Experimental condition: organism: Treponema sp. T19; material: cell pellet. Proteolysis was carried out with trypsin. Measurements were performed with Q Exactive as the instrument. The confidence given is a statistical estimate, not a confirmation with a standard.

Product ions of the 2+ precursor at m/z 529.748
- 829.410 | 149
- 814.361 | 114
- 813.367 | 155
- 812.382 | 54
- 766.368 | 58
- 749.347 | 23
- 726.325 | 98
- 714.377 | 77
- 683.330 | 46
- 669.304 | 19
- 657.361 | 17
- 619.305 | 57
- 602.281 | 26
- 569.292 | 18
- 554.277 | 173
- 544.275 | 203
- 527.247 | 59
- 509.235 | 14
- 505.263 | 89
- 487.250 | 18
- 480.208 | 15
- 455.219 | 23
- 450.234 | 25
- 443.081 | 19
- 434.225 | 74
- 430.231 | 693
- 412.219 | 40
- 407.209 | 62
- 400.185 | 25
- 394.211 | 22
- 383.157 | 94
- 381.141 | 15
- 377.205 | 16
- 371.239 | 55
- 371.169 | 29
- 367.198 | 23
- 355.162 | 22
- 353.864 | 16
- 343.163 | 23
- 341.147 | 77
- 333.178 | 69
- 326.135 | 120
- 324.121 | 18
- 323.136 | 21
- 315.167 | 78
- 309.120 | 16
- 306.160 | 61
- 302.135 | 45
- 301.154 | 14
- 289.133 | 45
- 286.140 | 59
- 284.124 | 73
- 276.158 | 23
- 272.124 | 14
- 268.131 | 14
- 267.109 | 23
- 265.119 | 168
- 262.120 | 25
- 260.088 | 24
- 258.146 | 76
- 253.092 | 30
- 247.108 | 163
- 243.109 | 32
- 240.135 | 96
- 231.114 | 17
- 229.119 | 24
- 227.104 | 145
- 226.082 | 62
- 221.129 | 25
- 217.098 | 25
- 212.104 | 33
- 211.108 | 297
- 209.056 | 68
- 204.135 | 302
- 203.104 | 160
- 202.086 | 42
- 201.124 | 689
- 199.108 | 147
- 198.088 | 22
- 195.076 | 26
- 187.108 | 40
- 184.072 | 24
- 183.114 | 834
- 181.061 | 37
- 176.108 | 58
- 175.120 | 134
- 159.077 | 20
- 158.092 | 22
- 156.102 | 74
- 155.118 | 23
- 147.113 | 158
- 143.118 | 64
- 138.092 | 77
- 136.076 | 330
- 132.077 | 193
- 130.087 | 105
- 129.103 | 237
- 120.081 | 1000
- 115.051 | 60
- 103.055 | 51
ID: EYFNAGTEK (confidence 0.99)
PTMs: none
Chemical formula: C47H67N11O17
Monoisotopic mass: 1057.4716 Da
Matched intensity: 25%
Backbone bonds with an ion: 7 of 8
From protein: Tetratricopeptide repeat protein (HMPREF9195_02222, A0AA87NPZ2)
Residues: 323-331
Precursor neutral mass: 1057.481 Da
Order not shown by the fragments: E1-Y2
What each peak is: {"Imm-F": 120.08, "y1-H2O": 129.10, "y1-NH3": 130.09, "Imm-Y": 136.08, "y1": 147.11, "y2-H2O": 258.15, "a2": 265.12, "y2": 276.16, "y6-H2O++": 301.15, "y3": 377.21, "y4": 434.23, "y5-H2O": 487.25, "y5": 505.26, "y6-NH3": 602.28, "y6": 619.31, "y7-NH3": 749.35, "y7": 766.37}
Looks chimeric with: NQSGDFTMR, charge 2, m/z 528.23; its peaks: y1 175.12, b2 243.11, y2 306.16, y3 407.21, y4 554.28, y5 669.30, y6 726.33